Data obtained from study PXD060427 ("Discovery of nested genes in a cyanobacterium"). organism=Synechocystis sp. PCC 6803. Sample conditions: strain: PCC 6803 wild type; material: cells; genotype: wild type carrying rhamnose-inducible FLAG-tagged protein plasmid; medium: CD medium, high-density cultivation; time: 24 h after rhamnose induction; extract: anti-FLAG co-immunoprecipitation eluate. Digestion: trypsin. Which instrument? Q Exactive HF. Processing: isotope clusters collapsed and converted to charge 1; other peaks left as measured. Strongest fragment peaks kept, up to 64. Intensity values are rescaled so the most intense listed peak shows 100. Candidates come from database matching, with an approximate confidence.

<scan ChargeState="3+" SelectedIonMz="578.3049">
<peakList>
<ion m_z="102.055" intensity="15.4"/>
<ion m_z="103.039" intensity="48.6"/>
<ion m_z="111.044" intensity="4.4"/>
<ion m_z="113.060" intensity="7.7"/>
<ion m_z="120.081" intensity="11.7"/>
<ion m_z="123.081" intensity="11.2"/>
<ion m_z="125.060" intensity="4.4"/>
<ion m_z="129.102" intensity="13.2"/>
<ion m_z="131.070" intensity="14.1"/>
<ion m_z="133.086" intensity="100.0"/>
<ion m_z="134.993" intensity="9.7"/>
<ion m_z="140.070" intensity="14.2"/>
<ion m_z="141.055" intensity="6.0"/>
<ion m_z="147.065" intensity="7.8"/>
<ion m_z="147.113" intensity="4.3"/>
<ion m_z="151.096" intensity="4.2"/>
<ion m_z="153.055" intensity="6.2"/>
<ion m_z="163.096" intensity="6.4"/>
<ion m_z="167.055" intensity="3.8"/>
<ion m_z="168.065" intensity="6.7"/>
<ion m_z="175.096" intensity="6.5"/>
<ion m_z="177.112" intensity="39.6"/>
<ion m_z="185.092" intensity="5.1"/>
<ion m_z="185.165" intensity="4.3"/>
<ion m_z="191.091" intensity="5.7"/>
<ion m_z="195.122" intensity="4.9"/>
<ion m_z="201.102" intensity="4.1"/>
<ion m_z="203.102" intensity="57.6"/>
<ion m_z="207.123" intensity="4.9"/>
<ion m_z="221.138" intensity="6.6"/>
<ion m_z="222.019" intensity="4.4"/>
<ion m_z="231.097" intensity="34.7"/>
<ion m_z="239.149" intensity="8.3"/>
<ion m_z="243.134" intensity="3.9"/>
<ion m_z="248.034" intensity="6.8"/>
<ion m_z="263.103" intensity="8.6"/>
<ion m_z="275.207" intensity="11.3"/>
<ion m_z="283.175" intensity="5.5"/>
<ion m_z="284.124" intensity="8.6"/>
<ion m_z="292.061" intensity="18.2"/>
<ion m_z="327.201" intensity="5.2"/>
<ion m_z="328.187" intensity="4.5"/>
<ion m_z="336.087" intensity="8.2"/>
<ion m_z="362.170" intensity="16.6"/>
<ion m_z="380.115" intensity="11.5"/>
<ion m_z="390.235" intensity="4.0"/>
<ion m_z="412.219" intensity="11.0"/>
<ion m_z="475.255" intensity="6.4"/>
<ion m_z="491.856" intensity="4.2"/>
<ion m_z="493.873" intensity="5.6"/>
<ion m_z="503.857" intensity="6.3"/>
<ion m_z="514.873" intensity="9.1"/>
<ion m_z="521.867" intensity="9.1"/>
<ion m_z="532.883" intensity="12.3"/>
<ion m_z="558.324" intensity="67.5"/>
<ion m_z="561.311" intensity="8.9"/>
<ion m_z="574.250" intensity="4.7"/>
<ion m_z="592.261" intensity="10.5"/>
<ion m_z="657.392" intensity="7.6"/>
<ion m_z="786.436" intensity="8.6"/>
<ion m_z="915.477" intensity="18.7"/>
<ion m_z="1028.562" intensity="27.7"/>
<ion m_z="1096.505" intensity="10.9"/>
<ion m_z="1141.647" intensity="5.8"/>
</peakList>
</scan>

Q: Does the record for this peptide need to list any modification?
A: No reportable modification.

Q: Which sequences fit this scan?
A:
1) TEFDVILEEVPADKK (prob. 0.99)

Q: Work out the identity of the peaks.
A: y1 (147.113), y2 (275.207), y3 (390.235), y5 (558.324), y6 (657.392), y7 (786.436), y8 (915.477), y9 (1028.562), y10 (1141.647), b2 (231.097), b5 (592.261), y1-H2O (129.102), b5-H2O (574.250), a2 (203.102), PAD internal (284.124), DVI internal (328.187), FDV internal (362.170), PADK internal (412.219), FDVI internal (475.255), imm(E) (102.055), imm(F) (120.081)

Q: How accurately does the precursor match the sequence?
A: Expected m/z 578.3050; deviation -0.1 ppm.